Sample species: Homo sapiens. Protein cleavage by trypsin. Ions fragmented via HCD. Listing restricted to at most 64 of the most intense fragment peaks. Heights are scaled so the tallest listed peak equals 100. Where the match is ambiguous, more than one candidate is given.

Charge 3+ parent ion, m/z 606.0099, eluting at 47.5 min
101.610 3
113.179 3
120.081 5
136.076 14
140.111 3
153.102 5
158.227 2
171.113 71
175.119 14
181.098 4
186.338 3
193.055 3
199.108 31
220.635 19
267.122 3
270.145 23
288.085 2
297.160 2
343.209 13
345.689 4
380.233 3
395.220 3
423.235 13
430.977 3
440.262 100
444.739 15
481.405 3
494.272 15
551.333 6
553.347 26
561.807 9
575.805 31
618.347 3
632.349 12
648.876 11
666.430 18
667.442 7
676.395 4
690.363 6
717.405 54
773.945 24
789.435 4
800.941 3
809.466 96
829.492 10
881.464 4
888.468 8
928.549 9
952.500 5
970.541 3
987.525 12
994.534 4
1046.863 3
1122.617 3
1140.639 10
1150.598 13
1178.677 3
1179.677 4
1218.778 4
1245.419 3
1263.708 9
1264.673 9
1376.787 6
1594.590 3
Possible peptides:
#1 (ac)-GVALHRPDVYLLPPAR	confident
Modifications: acetylation on the N-terminus
Calculated monoisotopic mass: 1815.0155 Da
Precursor error: -4.2 ppm
Share of listed intensity explained: 79%
Bonds covered: 12 of 15
Measured neutral mass: 1815.008 Da
Peak annotations: {"y1": 175.12, "y3": 343.21, "y4": 440.26, "y4^2": 220.64, "y5": 553.35, "y6": 666.43, "y7": 829.49, "y10": 1140.64, "y11^2": 648.88, "y12^2": 717.41, "y13^2": 773.95, "y14^2": 809.47, "b2": 199.11, "b3": 270.15, "b6": 676.40, "b8": 888.47, "b8^2": 444.74, "b9^2": 494.27, "b10": 1150.60, "b10^2": 575.81, "b11^2": 632.35, "y4-NH3": 423.24, "b2-H2O": 181.10, "a2": 171.11, "imm(Y)": 136.08}